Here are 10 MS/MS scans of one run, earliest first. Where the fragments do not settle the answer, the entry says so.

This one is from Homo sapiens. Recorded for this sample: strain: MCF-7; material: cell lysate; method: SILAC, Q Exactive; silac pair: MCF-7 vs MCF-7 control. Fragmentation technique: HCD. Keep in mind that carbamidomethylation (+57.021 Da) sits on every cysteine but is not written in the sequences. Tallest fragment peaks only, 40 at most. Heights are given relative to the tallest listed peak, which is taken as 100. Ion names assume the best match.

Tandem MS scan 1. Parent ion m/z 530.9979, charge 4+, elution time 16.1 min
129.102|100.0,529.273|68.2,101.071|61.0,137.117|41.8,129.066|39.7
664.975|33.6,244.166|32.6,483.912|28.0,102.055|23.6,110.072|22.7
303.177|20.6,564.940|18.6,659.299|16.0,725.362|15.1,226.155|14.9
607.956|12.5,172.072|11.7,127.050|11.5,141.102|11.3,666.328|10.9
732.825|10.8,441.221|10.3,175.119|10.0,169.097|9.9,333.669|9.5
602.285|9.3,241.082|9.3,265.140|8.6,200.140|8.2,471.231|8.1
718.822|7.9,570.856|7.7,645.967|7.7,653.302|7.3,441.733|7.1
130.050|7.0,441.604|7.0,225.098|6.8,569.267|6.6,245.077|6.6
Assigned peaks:
- y1, 175.119
- y2, 303.177
- y4, 529.273
- y4^2, 265.140
- y5, 666.328
- y5^2, 333.669
- y12^2, 725.362
- y12^3, 483.912
- y14^3, 564.940
- y15^3, 607.956
- y16^3, 645.967
- y17^3, 664.975
- b2, 129.066
- a2, 101.071
- int GN, 172.072
- int SH, 225.098
- int PREAD, 569.267
- imm(E), 102.055
- imm(H), 110.072
Putative peptide: GAGNENEPREADKSHPEQR [near certain]
Order not fixed by the main ion series: G1-A2, N6-E7, P8-S14, P16-E17

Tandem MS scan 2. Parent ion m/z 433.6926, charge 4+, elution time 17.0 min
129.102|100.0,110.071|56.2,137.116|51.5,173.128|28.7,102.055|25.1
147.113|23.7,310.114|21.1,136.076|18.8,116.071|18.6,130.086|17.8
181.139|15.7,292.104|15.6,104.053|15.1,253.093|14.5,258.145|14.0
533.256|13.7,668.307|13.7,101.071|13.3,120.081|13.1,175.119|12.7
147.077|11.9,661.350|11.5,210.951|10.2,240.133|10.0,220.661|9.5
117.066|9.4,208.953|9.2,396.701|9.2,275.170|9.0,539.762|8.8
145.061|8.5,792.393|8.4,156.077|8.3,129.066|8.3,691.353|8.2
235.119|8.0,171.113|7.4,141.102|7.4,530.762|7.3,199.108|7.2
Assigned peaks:
- y1, 147.113
- y2, 275.170
- y4, 533.256
- y5, 661.350
- y6, 792.393
- y6^2, 396.701
- y11^2, 668.307
- b2, 145.061
- y1-H2O, 129.102
- y1-NH3, 130.086
- y2-NH3, 258.145
- a2, 117.066
- int GDH, 310.114
- imm(Q), 101.071
- imm(E), 102.055
- imm(M), 104.053
- imm(H), 110.071
Putative peptide: SGDHPTDTEMKEEQK [near certain]
Order not fixed by the main ion series: S1-G2, D3-H4, P5-E9

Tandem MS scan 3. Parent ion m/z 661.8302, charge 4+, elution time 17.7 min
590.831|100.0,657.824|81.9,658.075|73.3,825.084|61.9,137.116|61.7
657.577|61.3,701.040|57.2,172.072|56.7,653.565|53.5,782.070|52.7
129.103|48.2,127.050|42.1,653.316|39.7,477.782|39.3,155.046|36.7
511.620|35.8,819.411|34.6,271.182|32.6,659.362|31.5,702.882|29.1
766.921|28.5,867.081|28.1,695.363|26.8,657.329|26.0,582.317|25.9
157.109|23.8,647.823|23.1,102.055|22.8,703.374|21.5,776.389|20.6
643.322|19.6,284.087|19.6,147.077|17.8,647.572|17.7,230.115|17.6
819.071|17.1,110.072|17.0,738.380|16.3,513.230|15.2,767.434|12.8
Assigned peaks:
- y4^2, 271.182
- y7^2, 477.782
- y9^2, 590.831
- y10^2, 659.362
- y11^2, 702.882
- y12^2, 766.921
- y12^3, 511.620
- y17^3, 701.040
- y19^3, 782.070
- y20^3, 825.084
- y21^4, 647.572
- b2, 172.072
- y1-H2O, 157.109
- y9-NH3^2, 582.317
- b2-NH3, 155.046
- b3-NH3, 284.087
- precursor-H2O^4, 657.329
- precursor-NH3^4, 657.577
- imm(E), 102.055
- imm(H), 110.072
- y21^4 M+1, 647.823
- precursor-NH3^4 M+1, 657.824
- precursor-NH3^4 M+2, 658.075
Putative peptide: GNENEPREADKSHPEQRELRPR [very likely]
Order not fixed by the main ion series: N4-E5, P6-D10, P14-E15, Q16-E18, L19-R22

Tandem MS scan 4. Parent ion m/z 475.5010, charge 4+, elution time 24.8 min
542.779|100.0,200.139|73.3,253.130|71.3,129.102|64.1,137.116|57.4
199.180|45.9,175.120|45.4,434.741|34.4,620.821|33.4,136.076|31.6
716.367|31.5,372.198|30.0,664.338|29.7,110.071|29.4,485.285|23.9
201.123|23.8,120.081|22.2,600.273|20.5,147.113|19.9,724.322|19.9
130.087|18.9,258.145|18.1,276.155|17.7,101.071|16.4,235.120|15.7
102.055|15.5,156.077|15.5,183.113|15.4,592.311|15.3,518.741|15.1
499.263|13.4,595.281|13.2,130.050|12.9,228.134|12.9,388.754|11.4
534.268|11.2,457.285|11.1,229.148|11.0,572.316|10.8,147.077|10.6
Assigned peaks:
- y1, 175.120
- y7^2, 434.741
- y8^2, 499.263
- y9^2, 542.779
- y10^2, 592.311
- y11^2, 620.821
- y12^2, 664.338
- b3, 372.198
- b4, 485.285
- b5, 572.316
- b7, 716.367
- y9-NH3^2, 534.268
- a4, 457.285
- imm(Q), 101.071
- imm(E), 102.055
- imm(H), 110.071
Putative peptide: SRQLSSGVSEIRHTADR [near certain]
Order not fixed by the main ion series: S1-Q3, I11-D16

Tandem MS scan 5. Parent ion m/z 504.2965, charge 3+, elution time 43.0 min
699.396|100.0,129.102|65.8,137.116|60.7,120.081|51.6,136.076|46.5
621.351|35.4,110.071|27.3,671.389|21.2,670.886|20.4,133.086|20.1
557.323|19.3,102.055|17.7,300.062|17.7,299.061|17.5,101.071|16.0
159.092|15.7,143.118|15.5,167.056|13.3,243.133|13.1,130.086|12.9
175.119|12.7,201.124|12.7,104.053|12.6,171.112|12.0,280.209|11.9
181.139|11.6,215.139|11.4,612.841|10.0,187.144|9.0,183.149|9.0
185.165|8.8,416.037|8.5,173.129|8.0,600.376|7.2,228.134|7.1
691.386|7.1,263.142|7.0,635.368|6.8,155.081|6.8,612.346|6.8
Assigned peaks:
- y9^2, 557.323
- y10^2, 621.351
- y11^2, 670.886
- y12^2, 699.396
- b2, 171.112
- y10-H2O^2, 612.346
- y10-NH3^2, 612.841
- a2, 143.118
- imm(Q), 101.071
- imm(E), 102.055
- y11^2 M+1, 671.389
Putative peptide: LGVQVREELLRAQ [very likely]
Order not fixed by the main ion series: V5-Q13

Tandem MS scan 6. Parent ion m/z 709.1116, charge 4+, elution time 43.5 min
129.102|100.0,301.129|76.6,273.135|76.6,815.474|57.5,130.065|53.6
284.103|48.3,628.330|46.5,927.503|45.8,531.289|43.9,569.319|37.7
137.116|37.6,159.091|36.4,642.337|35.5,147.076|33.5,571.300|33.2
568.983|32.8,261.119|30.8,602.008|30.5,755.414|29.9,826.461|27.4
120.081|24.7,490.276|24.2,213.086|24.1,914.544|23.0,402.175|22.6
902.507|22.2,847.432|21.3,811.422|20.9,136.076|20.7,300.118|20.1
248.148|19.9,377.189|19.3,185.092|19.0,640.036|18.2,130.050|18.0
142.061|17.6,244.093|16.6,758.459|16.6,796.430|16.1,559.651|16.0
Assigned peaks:
- y1, 147.076
- y2, 261.119
- y15^2, 847.432
- y22^3, 811.422
- b2, 301.129
- b3, 402.175
- y1-NH3, 130.050
- y2-NH3, 244.093
- b2-NH3, 284.103
- a2, 273.135
- int PDS, 300.118
- imm(F), 120.081
- imm(Y), 136.076
- imm(W), 159.091
Putative peptide: NWTPDSPTIKPSPAASKEYFQKVNQ [toss-up]

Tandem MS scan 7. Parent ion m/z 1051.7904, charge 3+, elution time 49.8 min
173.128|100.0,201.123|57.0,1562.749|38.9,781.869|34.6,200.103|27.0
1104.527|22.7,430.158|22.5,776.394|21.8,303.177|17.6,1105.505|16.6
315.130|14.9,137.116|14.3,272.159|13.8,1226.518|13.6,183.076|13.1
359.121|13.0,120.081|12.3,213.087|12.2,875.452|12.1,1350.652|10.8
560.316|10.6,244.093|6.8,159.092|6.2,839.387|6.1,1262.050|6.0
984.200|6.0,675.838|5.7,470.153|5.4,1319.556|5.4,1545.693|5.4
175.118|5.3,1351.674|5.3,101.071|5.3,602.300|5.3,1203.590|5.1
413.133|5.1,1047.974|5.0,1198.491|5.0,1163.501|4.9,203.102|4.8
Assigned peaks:
- y1, 175.118
- y2, 303.177
- y4, 560.316
- y6, 776.394
- y7, 875.452
- y9, 1104.527
- y10, 1203.590
- y10^2, 602.300
- y11, 1350.652
- y11^2, 675.838
- y13, 1562.749
- y13^2, 781.869
- y14^2, 839.387
- y21^2, 1226.518
- y22^2, 1262.050
- y23^2, 1319.556
- b2, 201.123
- b3, 272.159
- y13-NH3, 1545.693
- a2, 173.128
- int AQ, 200.103
- int DP, 213.087
- int QD, 244.093
- int AQD, 315.130
- int QDD, 359.121
- int AQDD, 430.158
- imm(Q), 101.071
- imm(F), 120.081
- imm(W), 159.092
Putative peptide: SIAQDDAGADDWETDPDFVNDVSEKEQR via the M+1 peak [likely] or SIAQ[Deamidated]DDAGADDWETDPDFVNDVSEKEQR [long shot]
The 1 Da shift has two readings: isotope or deamidation.

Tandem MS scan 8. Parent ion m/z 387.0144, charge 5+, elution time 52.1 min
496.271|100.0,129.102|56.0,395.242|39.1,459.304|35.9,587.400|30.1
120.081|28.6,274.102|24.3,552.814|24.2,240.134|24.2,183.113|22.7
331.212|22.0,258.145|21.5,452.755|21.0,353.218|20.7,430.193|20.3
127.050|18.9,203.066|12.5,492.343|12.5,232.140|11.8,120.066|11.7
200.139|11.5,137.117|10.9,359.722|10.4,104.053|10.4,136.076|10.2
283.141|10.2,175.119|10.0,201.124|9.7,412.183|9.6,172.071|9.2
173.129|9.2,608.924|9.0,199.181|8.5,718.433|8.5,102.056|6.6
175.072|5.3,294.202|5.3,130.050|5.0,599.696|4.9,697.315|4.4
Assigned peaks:
- y1, 175.119
- y2, 232.140
- y3, 331.212
- y4, 459.304
- y5, 587.400
- y5^2, 294.202
- y6, 718.433
- y6^2, 359.722
- y7^2, 395.242
- y8^2, 452.755
- y9^2, 496.271
- y10^2, 552.814
- b4, 430.193
- b3-H2O, 283.141
- b4-H2O, 412.183
- b7-NH3, 697.315
- int GN, 172.071
- int IS-CO, 173.129
- int SD-CO, 175.072
- int IS-H2O, 183.113
- int IS, 201.124
- int SD, 203.066
- int KE-H2O, 240.134
- int KE, 258.145
- int SDA, 274.102
- imm(E), 102.056
- imm(M), 104.053
Putative peptide: GDKEIGNIISDAMKKVGR [near certain]
Order not fixed by the main ion series: G1-E4, I5-I8

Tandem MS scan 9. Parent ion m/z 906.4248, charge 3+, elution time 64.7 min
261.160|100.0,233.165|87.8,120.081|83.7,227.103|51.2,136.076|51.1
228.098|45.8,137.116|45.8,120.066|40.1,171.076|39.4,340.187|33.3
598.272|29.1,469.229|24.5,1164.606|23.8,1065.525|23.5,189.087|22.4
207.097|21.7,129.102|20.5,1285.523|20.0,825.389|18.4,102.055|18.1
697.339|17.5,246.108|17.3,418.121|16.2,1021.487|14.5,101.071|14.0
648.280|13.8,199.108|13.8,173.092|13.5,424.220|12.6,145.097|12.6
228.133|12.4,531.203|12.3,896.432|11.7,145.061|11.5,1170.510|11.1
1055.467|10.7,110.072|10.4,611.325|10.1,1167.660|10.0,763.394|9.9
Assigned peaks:
- y1, 120.066
- y2, 207.097
- y9, 825.389
- y11, 1055.467
- y12, 1170.510
- y13, 1285.523
- b2, 261.160
- b3, 424.220
- b6, 763.394
- b8, 1021.487
- y1-H2O, 102.055
- y2-H2O, 189.087
- y3-H2O, 246.108
- a2, 233.165
- int GS, 145.061
- int PE-CO, 199.108
- int PE, 227.103
- int VQ, 228.133
- int PEI, 340.187
- int PEIE, 469.229
- int PEIEE, 598.272
- int PEIEEV, 697.339
- imm(Q), 101.071
- imm(F), 120.081
- imm(Y), 136.076
Putative peptide: IFYPEIEEVQALDDTERGSGGFGST [very likely]
Order not fixed by the main ion series: I1-F2, P4-I6, V9-L12, T15-E16, R17-G23

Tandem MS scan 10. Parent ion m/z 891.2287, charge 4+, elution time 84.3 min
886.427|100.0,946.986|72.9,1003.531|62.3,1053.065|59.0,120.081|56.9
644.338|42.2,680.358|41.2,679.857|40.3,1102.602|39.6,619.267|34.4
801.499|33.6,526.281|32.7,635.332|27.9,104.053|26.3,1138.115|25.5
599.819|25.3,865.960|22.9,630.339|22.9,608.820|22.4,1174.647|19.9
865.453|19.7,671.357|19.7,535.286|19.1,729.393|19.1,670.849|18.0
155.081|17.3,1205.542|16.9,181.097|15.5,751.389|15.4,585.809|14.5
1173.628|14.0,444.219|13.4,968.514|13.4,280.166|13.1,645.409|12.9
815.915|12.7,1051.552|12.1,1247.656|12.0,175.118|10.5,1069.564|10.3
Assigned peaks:
- y1, 175.118
- y5, 645.409
- y7, 801.499
- y9, 1102.602
- y12^2, 751.389
- y13^2, 815.915
- y14^2, 865.453
- y15^2, 946.986
- y16^2, 1003.531
- y17^2, 1053.065
- y19^2, 1138.115
- y20^2, 1173.628
- b10, 968.514
- b11, 1069.564
- b11^2, 535.286
- b12^2, 608.820
- b13^2, 644.338
- b14^2, 679.857
- b15^2, 729.393
- b2-H2O, 181.097
- b3-H2O, 280.166
- b11-H2O, 1051.552
- b11-H2O^2, 526.281
- b12-H2O^2, 599.819
- b13-H2O^2, 635.332
- b14-H2O^2, 670.849
- imm(F), 120.081
- b14^2 M+1, 680.358
- y14^2 M+1, 865.960
Putative peptide: PTVPRGSTTATFAAVVLYVENERWDGVPFILR [very likely]
Order not fixed by the main ion series: P1-A10, N21-R23, W24-D25, G26-V27, P28-L31